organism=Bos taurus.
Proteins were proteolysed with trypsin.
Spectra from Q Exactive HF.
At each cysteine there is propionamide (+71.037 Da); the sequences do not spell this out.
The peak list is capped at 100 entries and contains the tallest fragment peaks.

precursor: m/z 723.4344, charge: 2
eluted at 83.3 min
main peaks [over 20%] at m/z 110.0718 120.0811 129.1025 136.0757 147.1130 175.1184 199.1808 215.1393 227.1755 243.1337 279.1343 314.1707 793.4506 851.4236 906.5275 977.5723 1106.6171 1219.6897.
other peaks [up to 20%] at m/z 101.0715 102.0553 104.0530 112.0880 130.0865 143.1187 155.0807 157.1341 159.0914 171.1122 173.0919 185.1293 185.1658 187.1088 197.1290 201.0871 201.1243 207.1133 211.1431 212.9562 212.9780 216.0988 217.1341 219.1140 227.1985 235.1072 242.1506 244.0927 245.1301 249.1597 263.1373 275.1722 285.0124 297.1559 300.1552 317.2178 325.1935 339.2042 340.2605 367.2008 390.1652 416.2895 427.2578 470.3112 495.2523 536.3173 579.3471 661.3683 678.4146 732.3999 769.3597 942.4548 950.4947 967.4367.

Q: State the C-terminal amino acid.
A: Residue: lysine (K).

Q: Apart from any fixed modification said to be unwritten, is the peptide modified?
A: No.

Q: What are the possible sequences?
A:
#1 LLIEALDVYVGIK 99%

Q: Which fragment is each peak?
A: 147.1130 is y1; 317.2178 is y3; 416.2895 is y4; 579.3471 is y5; 678.4146 is y6; 793.4506 is y7; 906.5275 is y8; 977.5723 is y9; 1106.6171 is y10; 1219.6897 is y11; 227.1755 is b2; 340.2605 is b3; 129.1025 is y1-H2O; 130.0865 is y1-NH3; 199.1808 is a2; 143.1187 is int. GI-CO; 157.1341 is int. AL-CO; 171.1122 is int. GI; 173.0919 is int. EA-CO; 185.1293 is int. AL; 201.0871 is int. EA; 215.1393 is int. IE-CO; 243.1337 is int. IE; 263.1373 is int. VY; 300.1552 is int. ALD; 314.1707 is int. IEA; 427.2578 is int. LIEA; 102.0553 is immonium E; 136.0757 is immonium Y

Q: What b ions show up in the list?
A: b2 and b3.